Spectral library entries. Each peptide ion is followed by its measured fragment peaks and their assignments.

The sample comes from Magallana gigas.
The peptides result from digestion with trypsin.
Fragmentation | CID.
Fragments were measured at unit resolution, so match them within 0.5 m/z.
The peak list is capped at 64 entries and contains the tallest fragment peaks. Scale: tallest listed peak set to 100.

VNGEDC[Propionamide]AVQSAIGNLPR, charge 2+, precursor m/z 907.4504
272.23 18 y2+
385.36 17 y3+
483.36 9
499.30 12 y4+
515.21 8 b5+
556.36 100 y5+
557.37 28 y5+ isotope
560.31 9
643.35 14
661.34 20 a6+
669.46 38 y6+
670.49 13 y6+ isotope
679.42 21
740.50 20 y7+
741.46 10 y7+ isotope
742.43 8
743.33 9 b7-NH3+
760.38 12 b7+
765.70 14
793.47 9
801.14 23 y15++
827.51 47 y8+
828.53 21 y8+ isotope
841.20 10
842.39 24 b8-NH3+
843.39 8 b8-NH3+ isotope
858.28 9
859.46 24 b8+
860.46 8 b8+ isotope
885.24 7
889.71 36
890.66 38
898.62 30 parent-H2O++
939.49 8
955.58 57 y9+
956.54 32 y9+ isotope
957.50 8
987.42 18 b9+
988.44 10 b9+ isotope
1054.63 22 y10+
1055.60 13 y10+ isotope
1109.72 7
1122.66 8
1125.68 12 y11+
1128.48 10 b11-NH3+
1142.53 7
1145.61 10 b11+
1146.47 10
1240.75 7 b12-H2O+
1241.61 14 b12-NH3+
1242.53 9 b12-NH3+ isotope
1258.59 36 b12+
1259.57 19 b12+ isotope
1299.71 16 y12+
1300.72 11 y12+ isotope
1332.68 30
1333.63 16
1429.60 13 b14+
1430.68 7 b14+ isotope
1525.72 14 b15-NH3+
1526.73 8
1542.74 22 b15+
1543.74 15 y14+
1544.76 8 y14+ isotope
Conf.: very likely

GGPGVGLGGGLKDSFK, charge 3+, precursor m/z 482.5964
269.24 1
331.34 1
340.30 3
368.30 12 b5+
369.27 2
425.39 1
444.79 100 y14+++
445.43 7
454.89 3 y9++
460.22 2
464.11 3
465.18 2
470.31 1
471.04 1
473.17 5
474.04 3
476.30 4
511.44 3 y10++
539.94 55 y11++
540.78 2
550.84 1
570.42 1
589.48 7 y12++
605.58 2
606.43 3 y5-H2O+
616.08 2
616.99 1
618.04 8 y13++
622.58 1
656.62 3
657.53 1
666.53 6 y14++
695.38 1
736.39 2
738.46 1
763.47 1
Conf.: near certain